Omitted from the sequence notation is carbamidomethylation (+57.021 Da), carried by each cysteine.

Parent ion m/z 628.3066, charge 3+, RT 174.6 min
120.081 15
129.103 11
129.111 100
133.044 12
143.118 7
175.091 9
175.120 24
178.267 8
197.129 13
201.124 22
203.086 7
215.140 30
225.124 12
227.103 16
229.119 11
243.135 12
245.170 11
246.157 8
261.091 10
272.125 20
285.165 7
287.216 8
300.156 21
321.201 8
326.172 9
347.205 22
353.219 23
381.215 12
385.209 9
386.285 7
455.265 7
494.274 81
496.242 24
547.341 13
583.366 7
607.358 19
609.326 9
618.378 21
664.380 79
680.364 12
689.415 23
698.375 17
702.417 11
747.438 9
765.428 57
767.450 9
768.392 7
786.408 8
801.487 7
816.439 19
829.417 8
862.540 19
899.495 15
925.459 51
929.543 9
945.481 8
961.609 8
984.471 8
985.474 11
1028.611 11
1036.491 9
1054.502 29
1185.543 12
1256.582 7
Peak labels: immonium F at 120.08, immonium C(cam) at 133.04, internal-AM-28 at 175.09, y1 at 175.12, internal-DI-28 at 201.12, internal-AM at 203.09, a2 at 215.14, b2-18 at 225.12, internal-DI at 229.12, b2 at 243.14, y2 at 246.16, internal-ME at 261.09, internal-GVD at 272.13, b3 at 300.16, y3 at 347.21, b4-18 at 381.22, internal-LGVD at 385.21, y4 at 494.27, b5-18 at 496.24, y5 at 607.36, b6-18 at 609.33, y6 at 664.38, b7-18 at 680.36, b7 at 698.38, y7 at 765.43, b8 at 829.42, y8 at 925.46, y9-18 at 1036.49, y9 at 1054.50, y10 at 1185.54, y11 at 1256.58
Top hit: ELGVDIAMECTGIFTAR
Probability: 99%
Monoisotopic mass: 1881.8965 Da
Precursor mass error: +0.8 ppm
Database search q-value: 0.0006
Measured neutral mass: 1881.898 Da

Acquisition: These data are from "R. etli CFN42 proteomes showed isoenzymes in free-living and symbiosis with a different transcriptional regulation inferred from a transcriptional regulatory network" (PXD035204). Taxonomy: Rhizobium etli CFN 42. Experimental condition: strain: CFN42; material: free-living cells; setting: free-living culture; time: 6 h growth; medium: minimal medium with ammonium chloride and succinate. The proteins underwent trypsin digestion. Spectra were acquired by HCD fragmentation; the instrument was LTQ.